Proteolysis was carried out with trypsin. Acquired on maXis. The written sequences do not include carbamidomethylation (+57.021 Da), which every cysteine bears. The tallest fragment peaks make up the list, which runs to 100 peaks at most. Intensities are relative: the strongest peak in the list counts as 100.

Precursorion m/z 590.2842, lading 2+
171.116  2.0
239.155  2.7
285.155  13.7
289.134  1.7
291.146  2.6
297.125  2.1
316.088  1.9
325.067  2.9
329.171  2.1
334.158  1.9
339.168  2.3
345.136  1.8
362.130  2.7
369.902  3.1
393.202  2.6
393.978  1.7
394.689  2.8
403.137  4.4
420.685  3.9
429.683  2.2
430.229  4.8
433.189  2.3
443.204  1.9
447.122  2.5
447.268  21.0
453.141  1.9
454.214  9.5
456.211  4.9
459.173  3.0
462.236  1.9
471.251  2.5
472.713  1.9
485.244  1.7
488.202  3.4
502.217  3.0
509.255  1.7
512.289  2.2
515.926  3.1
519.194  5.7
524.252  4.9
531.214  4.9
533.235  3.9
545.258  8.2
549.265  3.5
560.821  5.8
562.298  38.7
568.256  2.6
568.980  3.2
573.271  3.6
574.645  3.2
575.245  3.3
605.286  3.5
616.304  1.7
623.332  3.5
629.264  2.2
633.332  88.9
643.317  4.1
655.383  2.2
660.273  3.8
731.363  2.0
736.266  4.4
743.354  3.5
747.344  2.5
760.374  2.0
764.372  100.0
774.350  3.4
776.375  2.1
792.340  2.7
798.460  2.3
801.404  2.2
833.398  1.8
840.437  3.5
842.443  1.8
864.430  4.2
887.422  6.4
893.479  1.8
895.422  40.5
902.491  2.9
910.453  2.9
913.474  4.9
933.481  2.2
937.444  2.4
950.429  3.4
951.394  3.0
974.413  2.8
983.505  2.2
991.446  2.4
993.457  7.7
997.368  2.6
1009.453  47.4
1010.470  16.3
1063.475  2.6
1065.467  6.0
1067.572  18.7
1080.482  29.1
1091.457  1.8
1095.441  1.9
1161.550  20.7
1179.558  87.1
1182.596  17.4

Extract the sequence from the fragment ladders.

The precursor m/z of 590.2842 at charge 2+ translates to a neutral mass of 1178.554 Da.

Here is the y series, read from the C-terminus and starting from water plus a proton (19.018):
y ion 447.268: +428.250 = a gap (residues unknown)
y ion 562.298: +115.030 = D
y ion 633.332: +71.034 = A
y ion 764.372: +131.040 = M
y ion 895.422: +131.050 = M
y ion 1009.453: +114.031 = N
y ion 1080.482: +71.029 = A
Mass difference, last y ion to MH+: 99.08 = V

b series, read from the N-terminus, starting from a proton (1.007):
b2 171.116: +170.109 = a gap consistent with A + V, or G + L/I
b3 285.155: +114.039 = N

The steps fix VANMMAD{428.250}, where a mass stands for residues that they leave open.

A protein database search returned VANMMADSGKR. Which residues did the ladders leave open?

428.250: SGKR, 428.250 by calculation
Whole peptide: calculated 1178.554 Da, measured 1178.554.

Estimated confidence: 99%
Fragment annotation:
m/z 764.372: y7
m/z 633.332: y6
m/z 1179.558: precursor
m/z 1009.453: y9
m/z 895.422: y8
m/z 562.298: y5
m/z 1080.482: y10
m/z 447.268: y4
m/z 285.155: b3
m/z 545.258: y5-NH3
m/z 1063.475: y10-NH3
m/z 747.344: y7-NH3
m/z 991.446: y9-H2O
m/z 171.116: b2
m/z 616.304: y6-NH3